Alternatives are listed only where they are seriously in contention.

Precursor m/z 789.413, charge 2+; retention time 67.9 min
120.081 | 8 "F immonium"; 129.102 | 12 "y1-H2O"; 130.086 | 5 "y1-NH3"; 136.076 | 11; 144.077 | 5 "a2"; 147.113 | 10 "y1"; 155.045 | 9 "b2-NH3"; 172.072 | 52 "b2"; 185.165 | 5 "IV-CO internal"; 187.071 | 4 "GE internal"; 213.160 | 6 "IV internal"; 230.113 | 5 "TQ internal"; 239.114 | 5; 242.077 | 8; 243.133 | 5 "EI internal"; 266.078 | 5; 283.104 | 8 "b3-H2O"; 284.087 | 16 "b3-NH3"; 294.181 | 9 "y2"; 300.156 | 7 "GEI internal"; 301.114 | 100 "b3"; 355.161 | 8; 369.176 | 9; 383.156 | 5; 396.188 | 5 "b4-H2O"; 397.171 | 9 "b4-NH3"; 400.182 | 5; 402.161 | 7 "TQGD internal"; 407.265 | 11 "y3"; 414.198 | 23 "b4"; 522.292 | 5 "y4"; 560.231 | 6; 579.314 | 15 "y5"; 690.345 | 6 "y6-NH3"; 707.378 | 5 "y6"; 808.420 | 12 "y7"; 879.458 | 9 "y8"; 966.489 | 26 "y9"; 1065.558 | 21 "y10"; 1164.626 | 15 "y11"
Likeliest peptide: NGEIVVSATQGDLFK
Confidence in the match: very strong, 99%
Backbone bonds with an ion: 13 of 14
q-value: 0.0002
Protein: Membrane lipoprotein TmpC, putative (TDE_1950, Q73LB5)
Location: 343-357
Stretches of unproven order: N1-G2

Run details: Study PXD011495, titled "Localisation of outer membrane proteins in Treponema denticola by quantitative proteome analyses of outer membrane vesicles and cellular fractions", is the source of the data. The specimen is from Treponema denticola ATCC 35405. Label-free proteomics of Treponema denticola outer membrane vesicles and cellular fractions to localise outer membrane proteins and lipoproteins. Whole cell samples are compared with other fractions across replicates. Recorded for this sample: strain: ATCC 35405. Cleavage enzyme: trypsin. Instrument used: Q Exactive.